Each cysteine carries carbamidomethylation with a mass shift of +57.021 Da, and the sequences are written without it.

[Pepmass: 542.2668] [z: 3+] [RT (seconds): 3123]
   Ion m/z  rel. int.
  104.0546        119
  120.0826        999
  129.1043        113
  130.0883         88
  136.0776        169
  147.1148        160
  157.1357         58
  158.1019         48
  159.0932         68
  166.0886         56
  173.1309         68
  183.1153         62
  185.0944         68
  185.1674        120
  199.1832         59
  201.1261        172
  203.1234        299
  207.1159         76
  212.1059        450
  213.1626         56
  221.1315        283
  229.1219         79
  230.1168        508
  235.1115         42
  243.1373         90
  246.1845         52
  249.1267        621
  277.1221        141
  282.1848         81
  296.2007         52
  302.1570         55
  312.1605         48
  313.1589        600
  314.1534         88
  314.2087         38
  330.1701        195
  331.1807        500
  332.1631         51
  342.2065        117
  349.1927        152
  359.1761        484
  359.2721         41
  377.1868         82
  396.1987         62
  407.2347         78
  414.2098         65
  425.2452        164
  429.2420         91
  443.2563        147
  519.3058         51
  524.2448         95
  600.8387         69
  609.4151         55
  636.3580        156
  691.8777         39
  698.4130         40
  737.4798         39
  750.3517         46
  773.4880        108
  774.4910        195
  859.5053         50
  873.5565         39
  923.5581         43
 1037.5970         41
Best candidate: MNNMSYSVLMHGLK
ID confidence: possible
Neutral mass: 1623.779 Da
Peak assignments:
* 136.0776 = Y immonium
* 147.1148 = y1
* 104.0546 = M immonium
* 130.0883 = y1-NH3
* 698.4130 = y6

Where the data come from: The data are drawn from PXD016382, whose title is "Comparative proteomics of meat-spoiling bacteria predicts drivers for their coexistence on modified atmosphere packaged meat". Sample conditions: material: bacterial cells; medium: meat simulation medium; time: exponential growth phase. Proteolytic enzyme: trypsin. MS instrument: Q Exactive HF-X | fragmentation: HCD.